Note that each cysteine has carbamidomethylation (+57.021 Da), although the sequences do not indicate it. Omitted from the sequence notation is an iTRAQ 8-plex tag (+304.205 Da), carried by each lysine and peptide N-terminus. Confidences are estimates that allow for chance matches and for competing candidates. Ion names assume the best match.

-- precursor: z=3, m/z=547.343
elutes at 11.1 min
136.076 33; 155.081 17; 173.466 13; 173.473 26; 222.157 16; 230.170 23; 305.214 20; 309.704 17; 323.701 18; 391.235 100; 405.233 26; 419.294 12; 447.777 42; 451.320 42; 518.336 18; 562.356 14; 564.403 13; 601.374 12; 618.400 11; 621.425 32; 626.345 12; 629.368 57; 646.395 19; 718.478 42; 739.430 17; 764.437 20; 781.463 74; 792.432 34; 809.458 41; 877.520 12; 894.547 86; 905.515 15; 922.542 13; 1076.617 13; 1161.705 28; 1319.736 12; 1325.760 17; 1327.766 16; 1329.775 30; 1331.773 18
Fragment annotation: 451.320 y1, 564.403 y2, 621.425 y3, 718.478 y4, 518.336 b2, 646.395 b3, 323.701 b3²⁺, 809.458 b4, 405.233 b4²⁺, 922.542 b5, 1076.617 b7, 629.368 b3-NH3, 792.432 b4-NH3, 905.515 b5-NH3, 618.400 a3, 781.463 a4, 894.547 a5, 136.076 immonium Y, 305.214 tag ion
ID: RGQYIPGLK
Probability: 0.99
Bonds covered: 7 of 8
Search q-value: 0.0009
From protein: Pyruvate dehydrogenase E1 component subunit alpha, mitochondrial (PDA1, P16387)
Location: 265-273
Organism: Saccharomyces cerevisiae
Order not fixed by the main ion series: R1-G2

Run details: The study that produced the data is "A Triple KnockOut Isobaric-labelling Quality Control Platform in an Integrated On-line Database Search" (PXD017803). Species of origin: Saccharomyces cerevisiae. Digestion protease: trypsin. The fragmentation method was HCD.